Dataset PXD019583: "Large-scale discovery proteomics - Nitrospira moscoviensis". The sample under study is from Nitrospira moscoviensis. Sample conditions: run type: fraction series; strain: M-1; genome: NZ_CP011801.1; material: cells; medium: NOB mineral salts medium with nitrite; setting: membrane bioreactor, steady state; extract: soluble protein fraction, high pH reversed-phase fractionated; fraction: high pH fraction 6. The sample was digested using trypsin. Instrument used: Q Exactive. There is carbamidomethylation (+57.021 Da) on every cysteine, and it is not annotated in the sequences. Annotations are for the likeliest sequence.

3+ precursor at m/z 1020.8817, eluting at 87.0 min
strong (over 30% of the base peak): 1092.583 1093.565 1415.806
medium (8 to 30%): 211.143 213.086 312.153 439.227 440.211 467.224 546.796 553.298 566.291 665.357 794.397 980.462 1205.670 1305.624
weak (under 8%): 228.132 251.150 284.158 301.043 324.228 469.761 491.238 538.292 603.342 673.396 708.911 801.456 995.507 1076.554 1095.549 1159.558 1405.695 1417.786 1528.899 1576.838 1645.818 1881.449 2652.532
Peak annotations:
- y7, 673.396
- y8 +Q, 801.456
- y9^2+ +H, 469.761
- y11 +PG, 1092.583
- y11^2+, 546.796
- y12 +I, 1205.670
- y12^2+, 603.342
- y14 +PL, 1415.806
- y15 +L, 1528.899
- b4, 467.224
- b5 +V, 566.291
- b6 +V, 665.357
- b7 +E, 794.397
- b9 +GE, 980.462
- b12 +LPD, 1305.624
- b15 +VQL, 1645.818
- y11-17^2+, 538.292
- b3-18, 312.153
- a4, 439.227
- internal-LP, 211.143
- internal-PD, 213.086
- internal-VQ, 228.132
- internal-LH, 251.150
- internal-LPL, 324.228
- internal-PDVQ, 440.211
- internal-PGHQA, 491.238
- internal-PDVQL, 553.298
Call: TDLHVVEGELPDVQLPLIPGHQAVGTVAR (confidence 99%)
Share of listed intensity explained: 77%; Bonds covered: 13 of 28; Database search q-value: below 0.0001